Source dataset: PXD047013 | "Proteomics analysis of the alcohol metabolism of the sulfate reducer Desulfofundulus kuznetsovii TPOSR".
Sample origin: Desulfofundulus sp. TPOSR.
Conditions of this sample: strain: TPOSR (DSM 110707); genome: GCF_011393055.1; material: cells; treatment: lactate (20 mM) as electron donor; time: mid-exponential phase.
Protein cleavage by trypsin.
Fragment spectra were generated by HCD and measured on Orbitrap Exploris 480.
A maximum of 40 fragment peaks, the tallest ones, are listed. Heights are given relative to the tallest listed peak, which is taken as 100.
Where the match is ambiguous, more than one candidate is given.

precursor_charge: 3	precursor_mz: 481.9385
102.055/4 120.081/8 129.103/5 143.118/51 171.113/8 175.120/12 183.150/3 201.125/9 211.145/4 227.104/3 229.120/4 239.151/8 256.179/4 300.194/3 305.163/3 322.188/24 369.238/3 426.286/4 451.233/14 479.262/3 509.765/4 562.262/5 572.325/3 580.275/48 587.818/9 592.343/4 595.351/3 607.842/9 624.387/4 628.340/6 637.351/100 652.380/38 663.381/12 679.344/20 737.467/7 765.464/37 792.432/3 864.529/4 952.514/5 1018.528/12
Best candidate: GIVRPELVEEFR, near certain, 99%
Chemical formula: C65H106N18O19 | From protein: Radical SAM core domain-containing protein (SAMN02745219_00865, A0A1M6D8U2) | Position in protein: 376-387 | Observed mass: 1442.794 Da
Labelled peaks: Imm-E = 102.055 | Imm-F = 120.081 | a2 = 143.118 | b2 = 171.113 | y1 = 175.120 | int VE-CO = 201.125 | int PE = 227.104 | int VE = 229.120 | int VR = 256.179 | y2-NH3 = 305.163 | y2 = 322.188 | b4 = 426.286 | y3 = 451.233 | y8 2+ = 509.765 | y4-H2O = 562.262 | y4 = 580.275 | y9 2+ = 587.818 | a6 = 624.387 | y10-H2O 2+ = 628.340 | y10 2+ = 637.351 | b6 = 652.380 | y5 = 679.344 | a7 = 737.467 | b7 = 765.464 | y6 = 792.432 | b8 = 864.529 | y8 = 1018.528